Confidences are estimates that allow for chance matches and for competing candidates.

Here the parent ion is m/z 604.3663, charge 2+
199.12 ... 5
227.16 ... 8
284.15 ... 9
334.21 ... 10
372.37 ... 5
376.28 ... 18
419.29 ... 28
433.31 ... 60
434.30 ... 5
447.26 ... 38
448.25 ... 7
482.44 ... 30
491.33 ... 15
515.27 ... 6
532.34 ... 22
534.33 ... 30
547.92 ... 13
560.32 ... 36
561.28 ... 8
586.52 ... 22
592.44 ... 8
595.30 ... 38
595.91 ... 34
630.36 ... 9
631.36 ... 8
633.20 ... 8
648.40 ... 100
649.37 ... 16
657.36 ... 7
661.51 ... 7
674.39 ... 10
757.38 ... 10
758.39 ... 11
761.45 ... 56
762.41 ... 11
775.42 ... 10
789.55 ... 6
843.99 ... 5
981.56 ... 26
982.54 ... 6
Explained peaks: 199.12 = a_2, 227.16 = b_2, 284.15 = b_3, 372.37 = y_5-H2O++, 376.28 = y_1, 419.29 = a_4, 433.31 = y_2, 434.30 = y_2 iso1, 447.26 = b_4, 448.25 = b_4 iso1, 482.44 = y_7-H2O++, 491.33 = y_7++, 532.34 = a_5, 534.33 = y_3, 547.92 = y_8++, 560.32 = b_5, 561.28 = b_5 iso1, 595.30 = prec-H2O++, 630.36 = y_4-H2O, 648.40 = y_4, 649.37 = y_4 iso1, 657.36 = b_6-NH3, 674.39 = b_6, 757.38 = b_7-H2O, 758.39 = b_7-NH3, 761.45 = y_5, 762.41 = y_5 iso1, 775.42 = b_7, 981.56 = y_7, 982.54 = y_7 iso1
Top candidate: ILGYINTGK[+229.1629]
P(correct): 0.99
Other contenders: none
Modified residues: a TMT 6/10/11-plex tag on K9
Theoretical neutral mass: 1206.7175 Da
Precursor mass error: +0.4 ppm
Matched intensity: 85%
Bond coverage: 8 of 8
Source protein: Aldehyde dehydrogenase, mitochondrial (ALDH2, P05091)
Protein's organism: Homo sapiens
Measured neutral mass: 1206.718 Da
Order not fixed by the main ion series: none

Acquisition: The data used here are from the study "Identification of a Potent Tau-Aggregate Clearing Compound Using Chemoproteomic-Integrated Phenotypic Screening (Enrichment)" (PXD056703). Material from Homo sapiens was analysed. Recorded for this sample: strain: SH-SY5Y; material: cell lysate; extract: streptavidin enrichment of probe-labelled proteins. Peptides were produced with trypsin as the protease. Which instrument and fragmentation? Orbitrap Fusion Lumos and CID. Fragment masses are of low resolution, good to about 0.5 m/z.